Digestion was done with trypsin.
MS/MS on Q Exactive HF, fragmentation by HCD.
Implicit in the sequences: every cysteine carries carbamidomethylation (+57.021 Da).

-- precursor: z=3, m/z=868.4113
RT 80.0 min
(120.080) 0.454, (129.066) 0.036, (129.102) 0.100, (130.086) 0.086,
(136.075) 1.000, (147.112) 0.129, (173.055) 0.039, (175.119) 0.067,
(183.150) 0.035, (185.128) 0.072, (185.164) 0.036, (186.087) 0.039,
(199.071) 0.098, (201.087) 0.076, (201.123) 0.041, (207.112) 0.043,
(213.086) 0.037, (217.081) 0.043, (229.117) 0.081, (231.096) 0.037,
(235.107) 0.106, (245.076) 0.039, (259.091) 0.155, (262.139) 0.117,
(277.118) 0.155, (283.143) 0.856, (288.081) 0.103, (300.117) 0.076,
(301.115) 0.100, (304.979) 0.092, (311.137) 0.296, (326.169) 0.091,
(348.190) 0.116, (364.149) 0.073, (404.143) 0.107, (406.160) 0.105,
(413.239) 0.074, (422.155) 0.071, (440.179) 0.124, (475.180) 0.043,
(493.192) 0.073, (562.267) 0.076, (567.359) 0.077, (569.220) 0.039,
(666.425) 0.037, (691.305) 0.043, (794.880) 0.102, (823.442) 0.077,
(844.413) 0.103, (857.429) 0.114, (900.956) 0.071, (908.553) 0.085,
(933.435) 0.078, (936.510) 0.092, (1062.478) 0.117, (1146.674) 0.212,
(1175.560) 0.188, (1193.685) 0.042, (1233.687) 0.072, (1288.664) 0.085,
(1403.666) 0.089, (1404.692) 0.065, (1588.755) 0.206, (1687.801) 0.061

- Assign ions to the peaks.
  147.112 [y1] | 262.139 [y2] | 691.305 [y5] | 933.435 [y7] | 1062.478 [y8] | 1175.560 [y9] | 1403.666 [y11] | 1588.755 [y13] | 794.880 [y13 2+] | 1687.801 [y14] | 844.413 [y14 2+] | 900.956 [y15 2+] | 311.137 [b2] | 440.179 [b3] | 569.220 [b4] | 129.102 [y1-H2O] | 130.086 [y1-NH3] | 283.143 [a2] | 185.128 [int. AL] | 186.087 [int. GQ] | 201.123 [int. DI-CO] | 207.112 [int. YA-CO] | 229.117 [int. DI] | 231.096 [int. EE-CO] | 235.107 [int. YA] | 259.091 [int. EE] | 277.118 [int. FE] | 301.115 [int. GQD] | 348.190 [int. YAL] | 364.149 [int. EYA] | 404.143 [int. EEY-H2O] | 406.160 [int. FEE] | 422.155 [int. EEY] | 493.192 [int. EEYA] | 120.080 [imm. F] | 136.075 [imm. Y]

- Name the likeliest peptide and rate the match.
  YFEEYALVGQDILENKENWDK
Posterior probability: 99%

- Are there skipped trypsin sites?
  Missed cleavages: 1; C-terminal to K16.

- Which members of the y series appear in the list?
  y1, y2, y5, y7, y8, y9, y11, y13, y14 and y15.

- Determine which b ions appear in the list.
  b2, b3 and b4.